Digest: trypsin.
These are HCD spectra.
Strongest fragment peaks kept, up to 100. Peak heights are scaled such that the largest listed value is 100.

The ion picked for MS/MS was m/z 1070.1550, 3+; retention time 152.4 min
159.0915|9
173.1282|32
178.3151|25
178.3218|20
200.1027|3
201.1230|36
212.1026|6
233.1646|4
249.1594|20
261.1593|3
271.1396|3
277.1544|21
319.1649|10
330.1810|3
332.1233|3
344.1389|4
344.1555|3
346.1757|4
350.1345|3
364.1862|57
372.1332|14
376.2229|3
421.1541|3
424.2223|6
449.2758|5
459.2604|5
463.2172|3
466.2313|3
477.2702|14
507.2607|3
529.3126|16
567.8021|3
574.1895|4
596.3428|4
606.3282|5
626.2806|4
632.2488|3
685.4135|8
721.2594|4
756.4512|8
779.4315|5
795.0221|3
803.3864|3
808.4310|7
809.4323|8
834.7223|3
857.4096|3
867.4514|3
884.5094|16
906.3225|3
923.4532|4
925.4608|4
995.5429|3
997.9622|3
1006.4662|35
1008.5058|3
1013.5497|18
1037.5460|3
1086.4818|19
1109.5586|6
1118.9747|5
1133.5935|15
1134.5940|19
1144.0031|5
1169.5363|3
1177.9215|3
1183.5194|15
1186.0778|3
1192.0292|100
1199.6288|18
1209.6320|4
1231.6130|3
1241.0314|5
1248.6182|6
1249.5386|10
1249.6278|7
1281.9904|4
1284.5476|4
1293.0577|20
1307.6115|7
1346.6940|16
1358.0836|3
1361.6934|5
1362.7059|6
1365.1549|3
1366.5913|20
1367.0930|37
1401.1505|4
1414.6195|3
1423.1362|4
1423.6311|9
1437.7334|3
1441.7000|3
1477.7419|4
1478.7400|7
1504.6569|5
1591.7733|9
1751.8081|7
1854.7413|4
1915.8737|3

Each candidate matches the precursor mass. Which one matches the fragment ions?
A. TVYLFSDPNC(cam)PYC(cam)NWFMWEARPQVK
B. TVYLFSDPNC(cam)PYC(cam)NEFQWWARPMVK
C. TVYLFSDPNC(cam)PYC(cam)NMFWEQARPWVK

Choice C (TVYLFSDPNC(cam)PYC(cam)NMFWEQARPWVK). Number of matched b and y ions: 16 for A, 15 for B and 22 for C.

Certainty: firm
Marked peaks: imm(W) = 159.0915; a2 = 173.1282; internal QA = 200.1027; b2 = 201.1230; internal PN = 212.1026; internal LF-28 = 233.1646; internal YL-28 = 249.1594; internal LF = 261.1593; internal YL = 277.1544; internal FSD-18 = 332.1233; b3-18 = 346.1757; internal FSD = 350.1345; b3 = 364.1862; internal PNC(cam) = 372.1332; internal VYL = 376.2229; internal C(cam)PY = 421.1541; internal YLF = 424.2223; a4 = 449.2758; b4-18 = 459.2604; internal LFSD = 463.2172; b4 = 477.2702; y4 = 529.3126; b5-18 = 606.3282; internal PNC(cam)PY = 632.2488; y5 = 685.4135; y6 = 756.4512; y7 = 884.5094; b8 = 923.4532; y8-18 = 995.5429; y15-17^2+ = 997.9622; y15^2+ = 1006.4662; y8 = 1013.5497; y16^2+ = 1086.4818; y18-17^2+ = 1183.5194; y18^2+ = 1192.0292; y9 = 1199.6288; y19-17^2+ = 1241.0314; y19^2+ = 1249.5386; y20-17^2+ = 1284.5476; y20^2+ = 1293.0577; y10 = 1346.6940; y21-17^2+ = 1358.0836; y21^2+ = 1366.5913; y21^2+ iso1 = 1367.0930; y22-17^2+ = 1414.6195; y22^2+ = 1423.1362; y22^2+ iso1 = 1423.6311; y11 = 1477.7419; y23^2+ = 1504.6569; y12 = 1591.7733; y13 = 1751.8081